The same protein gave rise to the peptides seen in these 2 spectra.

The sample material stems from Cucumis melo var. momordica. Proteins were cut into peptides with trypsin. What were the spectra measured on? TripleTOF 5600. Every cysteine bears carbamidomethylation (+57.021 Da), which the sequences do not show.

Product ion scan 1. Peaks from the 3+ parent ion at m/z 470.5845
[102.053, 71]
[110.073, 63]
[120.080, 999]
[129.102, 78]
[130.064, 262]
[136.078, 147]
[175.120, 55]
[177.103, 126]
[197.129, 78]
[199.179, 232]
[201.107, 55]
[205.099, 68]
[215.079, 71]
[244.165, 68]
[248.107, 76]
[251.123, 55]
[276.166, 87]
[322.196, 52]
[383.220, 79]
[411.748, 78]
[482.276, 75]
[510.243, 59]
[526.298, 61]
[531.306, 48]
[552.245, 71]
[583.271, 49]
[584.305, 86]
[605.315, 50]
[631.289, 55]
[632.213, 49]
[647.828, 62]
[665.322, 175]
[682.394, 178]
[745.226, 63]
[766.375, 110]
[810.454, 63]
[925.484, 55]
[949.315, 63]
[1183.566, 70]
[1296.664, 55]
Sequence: LLEEDQSLVHAR (99%)
Peaks accounted for: 110.073: imm H | 175.120: y1 | 199.179: a2 | 383.220: y3 | 482.276: y4 | 682.394: y6 | 810.454: y7 | 925.484: y8 | 1183.566: y10 | 1296.664: y11

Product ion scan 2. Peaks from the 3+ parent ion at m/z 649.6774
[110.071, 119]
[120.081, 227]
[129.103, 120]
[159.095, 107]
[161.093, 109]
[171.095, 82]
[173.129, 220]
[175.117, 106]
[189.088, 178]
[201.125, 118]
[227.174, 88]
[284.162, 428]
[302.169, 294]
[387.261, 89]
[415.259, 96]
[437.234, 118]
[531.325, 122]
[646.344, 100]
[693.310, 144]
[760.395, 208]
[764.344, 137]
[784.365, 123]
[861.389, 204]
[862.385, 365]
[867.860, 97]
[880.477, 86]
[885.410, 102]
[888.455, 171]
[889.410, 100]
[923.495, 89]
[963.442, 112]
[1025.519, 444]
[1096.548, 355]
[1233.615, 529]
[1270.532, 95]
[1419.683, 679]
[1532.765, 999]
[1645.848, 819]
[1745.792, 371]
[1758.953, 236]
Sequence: TSLILWHAHQNDSVAVR (99%)
Peaks accounted for: 110.071: imm H | 161.093: a2 | 173.129: internal SL-CO | 175.117: y1 | 189.088: b2 | 201.125: internal SL | 227.174: internal LI | 284.162: b3-H2O | 302.169: b3 | 387.261: a4 | 415.259: b4 | 531.325: y5 | 646.344: y6 | 760.395: y7 | 888.455: y8 | 923.495: y16++ | 1025.519: y9 | 1096.548: y10 | 1233.615: y11 | 1419.683: y12 | 1532.765: y13 | 1645.848: y14 | 1758.953: y15

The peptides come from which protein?
non-specific serine/threonine protein kinase (E5676_scaffold1932G00140, A0A5A7SX55).

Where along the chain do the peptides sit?
TSLILWHAHQNDSVAVR (46-62), LLEEDQSLVHAR (64-75).

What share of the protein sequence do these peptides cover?
7% of the protein: 29 of 446 residues.